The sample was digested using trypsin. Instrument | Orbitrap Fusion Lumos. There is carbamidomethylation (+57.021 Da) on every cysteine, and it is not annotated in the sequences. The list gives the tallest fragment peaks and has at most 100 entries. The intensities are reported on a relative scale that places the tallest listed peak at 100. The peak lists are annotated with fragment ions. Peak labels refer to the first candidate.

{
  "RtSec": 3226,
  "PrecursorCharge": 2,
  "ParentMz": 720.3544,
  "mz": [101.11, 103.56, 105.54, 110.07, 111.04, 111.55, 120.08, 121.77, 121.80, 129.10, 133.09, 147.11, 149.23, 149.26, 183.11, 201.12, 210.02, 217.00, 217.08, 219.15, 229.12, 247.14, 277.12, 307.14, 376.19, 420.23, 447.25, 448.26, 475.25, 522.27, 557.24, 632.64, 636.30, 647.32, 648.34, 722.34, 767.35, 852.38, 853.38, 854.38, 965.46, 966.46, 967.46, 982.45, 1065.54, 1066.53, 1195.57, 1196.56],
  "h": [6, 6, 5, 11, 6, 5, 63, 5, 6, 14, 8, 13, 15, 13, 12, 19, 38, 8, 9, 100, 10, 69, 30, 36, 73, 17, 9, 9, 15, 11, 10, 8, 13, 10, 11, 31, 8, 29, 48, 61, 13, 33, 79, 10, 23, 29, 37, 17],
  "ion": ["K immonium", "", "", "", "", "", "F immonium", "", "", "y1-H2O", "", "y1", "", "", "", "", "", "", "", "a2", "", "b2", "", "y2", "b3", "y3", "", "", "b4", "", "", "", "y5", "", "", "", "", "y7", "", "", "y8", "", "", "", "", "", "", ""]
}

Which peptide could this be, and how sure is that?
#1 VFEVISEDTICK, probability 0.99

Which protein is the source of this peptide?
Hydrogenase maturation factor HypA (hypA, Q6M0H0), residues 52 to 63.

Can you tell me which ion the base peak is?
The m/z 219.15 peak is a2, meaning the first 2 residues (VF), charge 1+, minus CO.

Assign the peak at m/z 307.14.
m/z 307.14 is assigned as y2, that is, the last 2 residues (CK), charge 1+.